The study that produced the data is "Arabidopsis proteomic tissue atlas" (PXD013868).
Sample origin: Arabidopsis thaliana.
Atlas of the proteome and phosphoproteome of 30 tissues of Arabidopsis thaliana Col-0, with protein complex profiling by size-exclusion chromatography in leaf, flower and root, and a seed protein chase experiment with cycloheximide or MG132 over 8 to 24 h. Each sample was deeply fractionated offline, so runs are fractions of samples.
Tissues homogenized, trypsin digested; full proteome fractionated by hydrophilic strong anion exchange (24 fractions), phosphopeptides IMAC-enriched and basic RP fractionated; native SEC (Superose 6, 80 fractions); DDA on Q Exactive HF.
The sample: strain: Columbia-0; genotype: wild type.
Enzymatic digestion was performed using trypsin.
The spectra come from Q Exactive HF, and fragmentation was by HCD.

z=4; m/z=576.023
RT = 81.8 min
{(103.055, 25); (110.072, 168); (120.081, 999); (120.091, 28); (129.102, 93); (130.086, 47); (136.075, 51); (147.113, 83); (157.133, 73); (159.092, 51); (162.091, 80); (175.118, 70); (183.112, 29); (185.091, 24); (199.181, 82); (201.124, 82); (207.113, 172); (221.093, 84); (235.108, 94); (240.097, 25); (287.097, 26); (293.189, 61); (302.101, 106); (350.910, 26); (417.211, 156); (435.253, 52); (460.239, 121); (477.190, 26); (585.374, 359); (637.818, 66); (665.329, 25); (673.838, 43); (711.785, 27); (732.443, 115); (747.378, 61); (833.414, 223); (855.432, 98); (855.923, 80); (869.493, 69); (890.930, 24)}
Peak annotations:
120.081	imm. F
585.374	y5
207.113	a2
110.072	imm. H
732.443	y6
855.432	y14²⁺
235.108	b2
201.124	int. SL
175.118	y1
869.493	y7
293.189	y5²⁺
747.378	y12²⁺
435.253	y7²⁺
183.112	int. SL-H2O
287.097	int. GDN
185.091	int. PS
890.930	y15²⁺
Interpretation: FSGDNASEDHC[+57.0215]LVHFPSLIR - 0.90
Modified residues: carbamidomethylation on C11
Chemical formula: C100H149N29O32S
Calculated mass: 2300.0644 Da
Matched intensity: 61%
Cleavages seen: 8 of 19